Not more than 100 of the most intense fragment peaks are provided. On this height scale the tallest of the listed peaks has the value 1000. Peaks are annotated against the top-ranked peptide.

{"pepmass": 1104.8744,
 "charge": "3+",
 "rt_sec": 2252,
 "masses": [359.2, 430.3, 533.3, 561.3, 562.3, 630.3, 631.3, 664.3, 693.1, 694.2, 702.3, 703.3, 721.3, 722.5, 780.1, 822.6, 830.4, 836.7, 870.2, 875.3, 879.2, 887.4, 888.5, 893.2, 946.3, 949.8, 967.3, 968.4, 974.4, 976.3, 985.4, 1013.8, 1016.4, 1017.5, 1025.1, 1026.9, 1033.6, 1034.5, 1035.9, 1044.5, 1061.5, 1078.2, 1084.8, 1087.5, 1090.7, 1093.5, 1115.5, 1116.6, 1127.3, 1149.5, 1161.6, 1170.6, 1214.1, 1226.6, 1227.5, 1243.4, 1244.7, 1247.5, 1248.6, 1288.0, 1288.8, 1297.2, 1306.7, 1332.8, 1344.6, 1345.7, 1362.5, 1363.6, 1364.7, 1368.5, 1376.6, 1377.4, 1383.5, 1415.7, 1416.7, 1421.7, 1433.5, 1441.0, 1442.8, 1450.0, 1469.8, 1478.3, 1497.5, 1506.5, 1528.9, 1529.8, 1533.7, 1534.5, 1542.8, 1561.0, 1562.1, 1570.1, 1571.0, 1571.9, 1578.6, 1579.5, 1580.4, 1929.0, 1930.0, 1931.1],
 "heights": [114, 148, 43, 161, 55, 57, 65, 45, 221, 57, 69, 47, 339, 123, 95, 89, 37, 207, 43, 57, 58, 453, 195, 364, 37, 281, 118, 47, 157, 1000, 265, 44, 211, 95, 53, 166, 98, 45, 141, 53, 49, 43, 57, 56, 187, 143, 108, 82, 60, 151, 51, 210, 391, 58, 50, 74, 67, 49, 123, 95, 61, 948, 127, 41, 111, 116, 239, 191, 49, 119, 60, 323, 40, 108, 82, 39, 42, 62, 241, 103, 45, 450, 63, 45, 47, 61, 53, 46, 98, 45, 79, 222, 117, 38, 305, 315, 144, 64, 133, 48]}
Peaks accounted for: none made
Likeliest peptide: unassigned
Precursor neutral mass: 3311.601 Da

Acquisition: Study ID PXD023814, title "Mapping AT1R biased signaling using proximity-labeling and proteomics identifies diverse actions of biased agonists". The sample comes from Homo sapiens. Conditions of this sample: material: cells (streptavidin-enriched proximity-labeled proteins); genotype: doxycycline-inducible AT1R-APEX overexpression; extract: biotin-streptavidin enrichment; method: TMT multiplexed labeling, Orbitrap. Proteolysis: trypsin. Acquired with CID fragmentation. The fragment scans are low resolution (about ±0.5 m/z).